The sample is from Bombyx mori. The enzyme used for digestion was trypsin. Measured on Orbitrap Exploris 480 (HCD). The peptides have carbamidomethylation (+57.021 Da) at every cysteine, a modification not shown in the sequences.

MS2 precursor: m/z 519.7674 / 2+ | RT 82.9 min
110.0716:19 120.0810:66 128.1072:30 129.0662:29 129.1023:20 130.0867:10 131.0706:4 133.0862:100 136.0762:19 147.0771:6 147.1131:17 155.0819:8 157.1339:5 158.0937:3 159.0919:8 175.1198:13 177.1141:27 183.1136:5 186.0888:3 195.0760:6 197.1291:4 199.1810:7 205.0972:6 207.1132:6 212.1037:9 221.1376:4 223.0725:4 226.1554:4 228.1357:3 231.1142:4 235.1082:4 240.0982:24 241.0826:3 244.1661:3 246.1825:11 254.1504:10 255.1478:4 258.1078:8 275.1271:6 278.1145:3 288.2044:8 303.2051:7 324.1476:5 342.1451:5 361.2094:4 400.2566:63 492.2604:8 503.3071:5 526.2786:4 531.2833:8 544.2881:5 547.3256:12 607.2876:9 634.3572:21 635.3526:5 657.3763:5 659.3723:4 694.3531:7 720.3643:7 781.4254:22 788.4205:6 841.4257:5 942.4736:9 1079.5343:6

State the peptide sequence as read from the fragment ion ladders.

The precursor sits at m/z 519.7674 with charge 2+, so the neutral mass is 1037.520 Da.

y series, C-terminal residue first, counted from water plus a proton (19.018):
y1 147.1131: +128.0953 = K
y2 246.1825: +99.0694 = V
y3 303.2051: +57.0226 = G
y4 400.2566: +97.0515 = P
y5 547.3256: +147.0690 = F
y6 634.3572: +87.0316 = S
y7 781.4254: +147.0682 = F
Last y ion to MH+: 257.10 = a gap (could be A + W, or C(+57.02) + P, or E + Q, in either order)

Combined: (257.10 Da)FSFPGVK. These steps give only the mass of each gap.

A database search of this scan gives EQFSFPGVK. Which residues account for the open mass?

- EQ: calculated 257.101, observed 257.10
The whole peptide comes to 1037.518 Da, against 1037.520 measured.

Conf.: 99%
Peak annotations: 120.0810 immonium F, 129.1023 y1-18, 130.0867 y1-17, 147.1131 y1, 240.0982 b2-18, 241.0826 b2-17, 246.1825 y2, 254.1504 internal PGV, 258.1078 b2, 303.2051 y3, 400.2566 y4, 547.3256 y5, 634.3572 y6, 781.4254 y7
Probable co-eluting peptide: KWQTLIEANIDVK, 3+, precursor 519.96. Ions: 361.2094 y3, 544.2881 b4, 657.3763 b5, 659.3723 y6, 788.4205 y7